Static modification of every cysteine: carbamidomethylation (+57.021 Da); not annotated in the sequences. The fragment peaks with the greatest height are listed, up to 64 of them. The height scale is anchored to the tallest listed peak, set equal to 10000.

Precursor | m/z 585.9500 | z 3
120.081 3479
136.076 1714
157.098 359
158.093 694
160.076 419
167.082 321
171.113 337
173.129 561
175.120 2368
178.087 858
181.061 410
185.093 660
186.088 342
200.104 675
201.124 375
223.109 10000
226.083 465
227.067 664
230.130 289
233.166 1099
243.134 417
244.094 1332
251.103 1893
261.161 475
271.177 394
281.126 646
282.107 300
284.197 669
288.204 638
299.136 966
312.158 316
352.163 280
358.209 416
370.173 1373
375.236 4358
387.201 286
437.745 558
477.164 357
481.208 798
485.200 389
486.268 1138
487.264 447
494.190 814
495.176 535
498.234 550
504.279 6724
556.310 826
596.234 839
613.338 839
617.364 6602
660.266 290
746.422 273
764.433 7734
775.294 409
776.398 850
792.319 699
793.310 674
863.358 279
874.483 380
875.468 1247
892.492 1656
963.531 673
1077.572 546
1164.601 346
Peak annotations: 120.081 = F immonium, 136.076 = Y immonium, 157.098 = int PS-CO, 158.093 = y1-NH3, 167.082 = int PS-H2O, 173.129 = int SI-CO, 175.120 = y1, 185.093 = int PS, 186.088 = int NA, 200.104 = int AQ, 201.124 = int SI, 223.109 = a2, 233.166 = int FL-CO, 243.134 = int LE, 244.094 = int QD, 251.103 = b2, 261.161 = int FL, 271.177 = y2-NH3, 281.126 = int PSN-H2O, 288.204 = y2, 299.136 = int PSN, 358.209 = y3-NH3, 370.173 = int PSNA, 375.236 = y3, 437.745 = y7-H2O^2, 477.164 = b4-NH3, 486.268 = y4-H2O, 494.190 = b4, 498.234 = int PSNAQ, 504.279 = y4, 617.364 = y5, 660.266 = b6-H2O, 746.422 = y6-H2O, 764.433 = y6, 775.294 = b7-NH3, 792.319 = b7, 863.358 = b8, 874.483 = y7-H2O, 875.468 = y7-NH3, 892.492 = y7, 963.531 = y8, 1077.572 = y9, 1164.601 = y10
Candidate sequences: {"SYQDPSNAQFLESIR selected as M+1": "90%"}
Mods: none
Intensity explained: 85%
Cleavages seen: 12 of 14
Source protein: NSFL1 cofactor p47 (NSFL1C, Q9UNZ2)
Protein positions: 200-214
Protein's organism: Homo sapiens
Measured neutral mass: 1754.828 Da (M+1 peak)

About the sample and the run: The sample under study is from Homo sapiens. Proteins were subjected to digestion with trypsin. Fragmentation mode: HCD.